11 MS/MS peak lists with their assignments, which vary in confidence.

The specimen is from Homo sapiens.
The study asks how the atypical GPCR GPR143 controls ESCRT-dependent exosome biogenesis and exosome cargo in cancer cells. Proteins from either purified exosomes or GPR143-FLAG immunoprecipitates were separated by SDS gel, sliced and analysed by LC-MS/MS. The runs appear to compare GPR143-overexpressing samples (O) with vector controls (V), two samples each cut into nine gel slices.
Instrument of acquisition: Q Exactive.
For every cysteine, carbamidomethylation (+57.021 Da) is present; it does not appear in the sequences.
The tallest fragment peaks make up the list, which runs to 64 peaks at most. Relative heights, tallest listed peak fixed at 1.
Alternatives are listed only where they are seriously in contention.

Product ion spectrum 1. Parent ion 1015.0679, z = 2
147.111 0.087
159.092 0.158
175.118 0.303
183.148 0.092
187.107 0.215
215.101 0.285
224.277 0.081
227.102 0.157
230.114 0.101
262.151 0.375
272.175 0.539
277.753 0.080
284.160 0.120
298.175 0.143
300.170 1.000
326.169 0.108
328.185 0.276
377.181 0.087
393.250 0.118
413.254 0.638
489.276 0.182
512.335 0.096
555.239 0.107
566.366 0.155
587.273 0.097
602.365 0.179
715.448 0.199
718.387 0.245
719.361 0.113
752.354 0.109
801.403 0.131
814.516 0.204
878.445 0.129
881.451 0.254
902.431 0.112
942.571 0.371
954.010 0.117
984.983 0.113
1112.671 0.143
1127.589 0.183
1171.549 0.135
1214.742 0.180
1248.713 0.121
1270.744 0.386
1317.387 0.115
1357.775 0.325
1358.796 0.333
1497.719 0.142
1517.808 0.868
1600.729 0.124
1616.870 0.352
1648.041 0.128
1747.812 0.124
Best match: WLLVCSGTVAGAVILGGVTR
Probability: 99%
Mass error: +1.1 ppm | Intensity explained: 54% | Bonds covered: 12 of 19 | Neutral mass: 2028.121 Da | Order not fixed by the main ion series: W1-L2, G7-T8, V9-A10, G11-A12, G16-T19
Marked peaks: 159.092: immonium W; 175.118: y_1; 272.175: a_2; 300.170: b_2; 413.254: b_3; 489.276: y_5; 602.365: y_6; 715.448: y_7; 814.516: y_8; 942.571: y_10; 1112.671: y_12; 1270.744: y_14; 1357.775: y_15; 1358.796: y_15 iso1; 1517.808: y_16; 1616.870: y_17

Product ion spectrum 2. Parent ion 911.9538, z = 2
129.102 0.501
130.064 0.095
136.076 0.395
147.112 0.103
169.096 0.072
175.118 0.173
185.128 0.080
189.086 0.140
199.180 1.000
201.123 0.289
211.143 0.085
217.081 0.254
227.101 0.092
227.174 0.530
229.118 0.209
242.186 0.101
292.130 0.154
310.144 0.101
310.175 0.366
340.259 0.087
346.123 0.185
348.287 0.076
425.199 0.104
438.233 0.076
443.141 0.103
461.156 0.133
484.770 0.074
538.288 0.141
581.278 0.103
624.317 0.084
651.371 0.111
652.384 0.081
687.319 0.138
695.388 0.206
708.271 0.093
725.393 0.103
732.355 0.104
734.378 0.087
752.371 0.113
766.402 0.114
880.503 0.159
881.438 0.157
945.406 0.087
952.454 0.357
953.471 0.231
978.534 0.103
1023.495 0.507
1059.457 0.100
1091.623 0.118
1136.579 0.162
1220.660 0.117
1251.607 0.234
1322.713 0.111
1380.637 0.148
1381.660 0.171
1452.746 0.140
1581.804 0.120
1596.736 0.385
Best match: unknown
Neutral mass: 1821.893 Da

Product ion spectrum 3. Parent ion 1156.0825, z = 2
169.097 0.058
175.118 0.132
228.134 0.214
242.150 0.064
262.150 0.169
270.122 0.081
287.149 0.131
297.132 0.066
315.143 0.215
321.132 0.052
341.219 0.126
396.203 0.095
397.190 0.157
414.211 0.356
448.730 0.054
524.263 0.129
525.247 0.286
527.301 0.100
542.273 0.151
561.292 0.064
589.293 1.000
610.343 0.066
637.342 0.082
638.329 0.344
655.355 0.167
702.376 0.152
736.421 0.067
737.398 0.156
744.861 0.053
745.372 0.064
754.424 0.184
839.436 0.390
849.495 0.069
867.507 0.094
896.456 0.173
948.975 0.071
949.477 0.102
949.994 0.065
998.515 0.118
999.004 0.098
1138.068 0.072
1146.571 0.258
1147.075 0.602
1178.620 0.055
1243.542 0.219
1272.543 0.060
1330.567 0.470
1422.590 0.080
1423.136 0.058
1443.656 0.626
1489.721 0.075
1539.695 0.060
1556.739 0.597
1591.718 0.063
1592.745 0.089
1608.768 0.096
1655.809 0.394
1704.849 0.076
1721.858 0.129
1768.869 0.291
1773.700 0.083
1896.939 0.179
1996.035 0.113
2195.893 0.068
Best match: QWVQLVILSCEDHLPTESR isolated at M+1
Probability: 99%
Intensity explained: 88% | Bonds covered: 13 of 18 | Neutral mass: 2310.150 Da (M+1 peak) | Order not fixed by the main ion series: Q1-W2, C10-D12, P15-E17
Marked peaks: 175.118: y_1; 228.134: int. VQ; 242.150: int. QL; 262.150: y_2; 287.149: a_2; 297.132: b_2-H2O; 315.143: b_2; 341.219: int. VQL; 396.203: b_3-H2O; 397.190: b_3-NH3; 414.211: b_3; 524.263: b_4-H2O; 525.247: b_4-NH3; 527.301: int. WVQL; 542.273: b_4; 589.293: y_5; 637.342: b_5-H2O; 638.329: b_5-NH3; 655.355: b_5; 702.376: y_6; 736.421: b_6-H2O; 737.398: b_6-NH3; 754.424: b_6; 839.436: y_7; 849.495: b_7-H2O; 867.507: b_7; 948.975: y_16++; 949.477: y_16++ iso1; 949.994: y_16++ iso2; 998.515: y_17++; 999.004: y_17++ iso1; 1146.571: prec-H2O++; 1147.075: prec-NH3++; 1243.542: y_10; 1330.567: y_11; 1443.656: y_12; 1539.695: y_13-NH3; 1556.739: y_13; 1608.768: b_13; 1655.809: y_14; 1704.849: b_14-NH3; 1721.858: b_14; 1768.869: y_15; 1896.939: y_16; 1996.035: y_17

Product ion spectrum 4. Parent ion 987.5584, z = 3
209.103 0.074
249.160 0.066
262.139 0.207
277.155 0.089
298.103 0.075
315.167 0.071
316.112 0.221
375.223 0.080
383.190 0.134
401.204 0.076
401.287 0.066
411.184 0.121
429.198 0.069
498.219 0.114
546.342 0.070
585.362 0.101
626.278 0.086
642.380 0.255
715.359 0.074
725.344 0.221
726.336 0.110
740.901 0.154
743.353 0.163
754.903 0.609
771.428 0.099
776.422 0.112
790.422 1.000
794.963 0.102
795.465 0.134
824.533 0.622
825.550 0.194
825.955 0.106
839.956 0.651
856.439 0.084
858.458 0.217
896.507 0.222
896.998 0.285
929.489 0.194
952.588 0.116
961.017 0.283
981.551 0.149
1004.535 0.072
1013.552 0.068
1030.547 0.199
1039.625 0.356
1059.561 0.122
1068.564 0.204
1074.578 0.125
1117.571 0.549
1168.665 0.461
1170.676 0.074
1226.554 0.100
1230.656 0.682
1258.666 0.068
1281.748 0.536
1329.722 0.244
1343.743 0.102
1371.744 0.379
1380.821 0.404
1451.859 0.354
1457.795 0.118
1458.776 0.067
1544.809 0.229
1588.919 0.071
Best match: YILRPLASCPSLHAVIESQPNIVIIR isolated at M+1
Probability: 99%
Intensity explained: 64% | Bonds covered: 14 of 25 | Neutral mass: 2959.653 Da (M+1 peak) | Order not fixed by the main ion series: Y1-I2, L3-R4, P5-C9, P10-S11, P20-I22, I24-R26
Marked peaks: 209.103: int. HA; 249.160: a_2; 277.155: b_2; 401.287: y_3; 546.342: b_4; 754.903: b_13++; 790.422: b_14++; 794.963: y_14++; 795.465: y_14++ iso1; 824.533: y_7; 825.550: y_7 iso1; 839.956: b_15++; 896.507: b_16++; 896.998: b_16++ iso1; 952.588: y_8; 961.017: b_17++; 981.551: prec-NH3+++; 1004.535: b_18++; 1039.625: y_9; 1059.561: b_19-H2O++; 1068.564: b_19++; 1074.578: b_9; 1168.665: y_10; 1230.656: b_22++; 1258.666: b_11; 1281.748: y_11; 1343.743: a_12; 1371.744: b_12; 1380.821: y_12; 1451.859: y_13; 1588.919: y_14

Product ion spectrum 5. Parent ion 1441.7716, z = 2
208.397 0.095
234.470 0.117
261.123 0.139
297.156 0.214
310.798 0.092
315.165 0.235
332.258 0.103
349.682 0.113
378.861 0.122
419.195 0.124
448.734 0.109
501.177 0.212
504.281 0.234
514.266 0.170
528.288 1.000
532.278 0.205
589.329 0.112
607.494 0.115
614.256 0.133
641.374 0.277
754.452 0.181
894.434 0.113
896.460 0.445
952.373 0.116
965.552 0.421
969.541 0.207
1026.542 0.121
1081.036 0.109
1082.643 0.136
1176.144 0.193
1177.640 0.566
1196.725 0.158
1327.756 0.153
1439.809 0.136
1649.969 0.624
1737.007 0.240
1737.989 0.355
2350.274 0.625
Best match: unidentified
Neutral mass: 2881.529 Da

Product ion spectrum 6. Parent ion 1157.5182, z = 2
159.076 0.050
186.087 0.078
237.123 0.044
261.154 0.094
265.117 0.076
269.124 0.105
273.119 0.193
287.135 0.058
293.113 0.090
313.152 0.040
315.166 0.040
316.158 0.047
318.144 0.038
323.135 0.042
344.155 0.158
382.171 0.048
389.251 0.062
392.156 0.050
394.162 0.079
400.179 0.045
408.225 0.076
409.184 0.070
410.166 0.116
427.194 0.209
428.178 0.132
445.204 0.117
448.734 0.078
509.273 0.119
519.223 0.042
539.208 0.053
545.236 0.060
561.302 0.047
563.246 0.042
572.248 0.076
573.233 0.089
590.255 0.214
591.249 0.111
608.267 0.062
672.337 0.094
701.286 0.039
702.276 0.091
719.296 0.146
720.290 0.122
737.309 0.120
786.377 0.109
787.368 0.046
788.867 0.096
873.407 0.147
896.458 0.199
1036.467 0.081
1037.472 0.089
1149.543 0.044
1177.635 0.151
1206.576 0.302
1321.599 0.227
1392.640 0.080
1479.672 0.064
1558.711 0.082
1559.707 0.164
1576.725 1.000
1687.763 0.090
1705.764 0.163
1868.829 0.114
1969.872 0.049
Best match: none found
Neutral mass: 2313.022 Da

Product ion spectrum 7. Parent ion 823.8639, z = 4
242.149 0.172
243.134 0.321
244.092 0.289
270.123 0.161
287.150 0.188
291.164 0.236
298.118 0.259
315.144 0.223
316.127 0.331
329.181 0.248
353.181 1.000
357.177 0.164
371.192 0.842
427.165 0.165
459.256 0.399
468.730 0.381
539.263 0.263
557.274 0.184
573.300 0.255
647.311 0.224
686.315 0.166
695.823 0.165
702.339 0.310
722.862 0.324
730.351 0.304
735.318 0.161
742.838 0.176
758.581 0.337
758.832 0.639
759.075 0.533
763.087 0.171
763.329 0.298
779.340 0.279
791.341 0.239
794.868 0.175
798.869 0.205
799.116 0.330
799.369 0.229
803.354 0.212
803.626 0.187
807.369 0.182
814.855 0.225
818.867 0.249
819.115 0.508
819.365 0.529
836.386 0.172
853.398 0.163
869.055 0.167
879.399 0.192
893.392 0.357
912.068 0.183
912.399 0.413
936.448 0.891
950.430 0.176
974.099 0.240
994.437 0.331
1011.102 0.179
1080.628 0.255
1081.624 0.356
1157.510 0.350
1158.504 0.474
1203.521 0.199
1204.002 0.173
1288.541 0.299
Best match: no peptide assigned
Neutral mass: 3291.426 Da

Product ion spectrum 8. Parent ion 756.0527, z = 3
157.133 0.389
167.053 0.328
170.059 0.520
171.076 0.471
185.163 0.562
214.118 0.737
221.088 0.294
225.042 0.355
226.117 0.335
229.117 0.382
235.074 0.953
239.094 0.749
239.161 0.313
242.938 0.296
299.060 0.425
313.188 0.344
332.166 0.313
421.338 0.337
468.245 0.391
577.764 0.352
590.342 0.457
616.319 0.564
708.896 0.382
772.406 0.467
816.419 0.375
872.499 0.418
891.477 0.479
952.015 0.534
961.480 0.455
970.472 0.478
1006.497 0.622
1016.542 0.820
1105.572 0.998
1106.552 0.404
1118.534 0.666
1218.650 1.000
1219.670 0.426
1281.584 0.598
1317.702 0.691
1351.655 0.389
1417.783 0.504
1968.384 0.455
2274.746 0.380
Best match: none found
Neutral mass: 2265.136 Da

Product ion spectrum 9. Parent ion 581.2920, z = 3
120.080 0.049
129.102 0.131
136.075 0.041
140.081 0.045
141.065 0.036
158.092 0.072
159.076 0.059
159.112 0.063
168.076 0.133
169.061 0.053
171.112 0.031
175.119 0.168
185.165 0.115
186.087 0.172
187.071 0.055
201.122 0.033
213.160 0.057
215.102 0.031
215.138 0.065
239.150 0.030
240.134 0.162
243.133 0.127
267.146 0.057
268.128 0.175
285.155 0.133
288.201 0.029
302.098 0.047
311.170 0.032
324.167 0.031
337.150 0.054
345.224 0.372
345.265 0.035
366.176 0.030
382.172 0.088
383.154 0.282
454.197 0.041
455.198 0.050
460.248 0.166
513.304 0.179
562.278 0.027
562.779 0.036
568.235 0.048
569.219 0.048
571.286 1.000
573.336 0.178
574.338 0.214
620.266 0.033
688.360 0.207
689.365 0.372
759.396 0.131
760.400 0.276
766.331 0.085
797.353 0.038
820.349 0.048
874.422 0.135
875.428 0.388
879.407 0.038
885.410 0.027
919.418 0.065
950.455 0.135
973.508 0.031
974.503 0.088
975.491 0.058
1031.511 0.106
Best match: unidentified
Neutral mass: 1740.854 Da

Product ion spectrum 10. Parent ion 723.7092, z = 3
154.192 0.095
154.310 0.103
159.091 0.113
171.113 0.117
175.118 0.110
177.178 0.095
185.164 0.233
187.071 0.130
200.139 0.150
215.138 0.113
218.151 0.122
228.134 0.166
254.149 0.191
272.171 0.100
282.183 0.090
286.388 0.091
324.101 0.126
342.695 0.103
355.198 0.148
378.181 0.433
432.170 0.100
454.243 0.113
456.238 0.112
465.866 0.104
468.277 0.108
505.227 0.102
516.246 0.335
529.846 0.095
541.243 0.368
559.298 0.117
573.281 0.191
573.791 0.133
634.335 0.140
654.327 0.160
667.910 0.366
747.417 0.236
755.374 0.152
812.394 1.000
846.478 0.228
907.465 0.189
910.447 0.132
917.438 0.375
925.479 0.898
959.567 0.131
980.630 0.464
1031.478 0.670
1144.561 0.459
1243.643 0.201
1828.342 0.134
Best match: MYHLCIVNLVIGTLYCAK isolated at M+1
Probability: 99%
Intensity explained: 57% | Bonds covered: 11 of 17 | Neutral mass: 2168.106 Da (M+1 peak) | Order not fixed by the main ion series: M1-H3, L4-V7, A17-K18
Marked peaks: 171.113: int. IG; 200.139: y_2-H2O; 215.138: int. TL; 218.151: y_2; 228.134: int. NL; 324.101: int. YC; 378.181: y_3; 432.170: b_3; 454.243: y_8-H2O++; 516.246: b_8++; 541.243: y_4; 654.327: y_5; 755.374: y_6; 812.394: y_7; 907.465: y_8-H2O; 917.438: b_7; 925.479: y_8; 1031.478: b_8; 1144.561: b_9

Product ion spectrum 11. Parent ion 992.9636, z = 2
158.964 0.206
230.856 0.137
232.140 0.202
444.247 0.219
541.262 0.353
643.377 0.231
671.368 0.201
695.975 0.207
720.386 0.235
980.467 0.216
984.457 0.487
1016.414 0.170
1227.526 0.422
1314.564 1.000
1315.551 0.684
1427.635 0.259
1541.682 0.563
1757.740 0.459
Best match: KVTDNISSCMENFNLGR
Probability: 99%
Mass error: -0.8 ppm | Intensity explained: 88% | Bonds covered: 8 of 16 | Neutral mass: 1983.913 Da | Order not fixed by the main ion series: K1-V2, T3-D4, S8-C9, M10-E11, N12-L15, G16-R17
Marked peaks: 232.140: y_2; 444.247: b_4; 541.262: b_5-NH3; 643.377: a_6; 671.368: b_6; 720.386: y_6; 980.467: y_8; 984.457: prec-NH3++; 1227.526: y_10; 1314.564: y_11; 1315.551: y_11 iso1; 1427.635: y_12; 1541.682: y_13; 1757.740: y_15